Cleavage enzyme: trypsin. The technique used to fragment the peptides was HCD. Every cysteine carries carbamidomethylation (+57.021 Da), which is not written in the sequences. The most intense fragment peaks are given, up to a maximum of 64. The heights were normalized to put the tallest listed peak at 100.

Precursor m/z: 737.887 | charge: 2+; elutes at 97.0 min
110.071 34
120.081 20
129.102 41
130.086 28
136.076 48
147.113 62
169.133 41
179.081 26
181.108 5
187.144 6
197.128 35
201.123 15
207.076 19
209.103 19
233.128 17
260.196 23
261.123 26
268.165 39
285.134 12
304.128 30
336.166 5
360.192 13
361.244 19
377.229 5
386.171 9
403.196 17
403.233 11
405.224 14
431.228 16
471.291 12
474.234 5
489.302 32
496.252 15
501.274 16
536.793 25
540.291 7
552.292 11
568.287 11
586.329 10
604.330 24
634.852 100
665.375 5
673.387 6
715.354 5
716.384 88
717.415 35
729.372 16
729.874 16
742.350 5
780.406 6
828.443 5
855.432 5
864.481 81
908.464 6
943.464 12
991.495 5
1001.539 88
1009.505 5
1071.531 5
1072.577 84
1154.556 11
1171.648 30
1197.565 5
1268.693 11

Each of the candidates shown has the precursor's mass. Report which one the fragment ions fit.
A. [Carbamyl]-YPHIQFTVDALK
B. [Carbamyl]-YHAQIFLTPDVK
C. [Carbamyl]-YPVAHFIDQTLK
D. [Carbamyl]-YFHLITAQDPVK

Answer: C ([Carbamyl]-YPVAHFIDQTLK).

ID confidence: firm
Identified fragments: y1 at 147.113, y2 at 260.196, y3 at 361.244, y4 at 489.302, y5 at 604.330, y6 at 717.415, y7 at 864.481, y8 at 1001.539, y8++ at 501.274, y9 at 1072.577, y9++ at 536.793, y10 at 1171.648, y10++ at 586.329, y11 at 1268.693, y11++ at 634.852, b1 at 207.076, b2 at 304.128, b3 at 403.196, b4 at 474.234, y1-H2O at 129.102, y1-NH3 at 130.086, y4-H2O at 471.291, b10-H2O at 1197.565, a1 at 179.081, prec-NH3++ at 729.372, int(PV-CO) at 169.133, int(AH-CO) at 181.108, int(PV) at 197.128, int(AH) at 209.103, int(PVA) at 268.165, int(HF) at 285.134, int(PVAH) at 405.224, int(PVAHF) at 552.292, int(PVAHFI) at 665.375, imm. H at 110.071, imm. F at 120.081, imm. Y at 136.076, prec-NH3++ M+1 at 729.874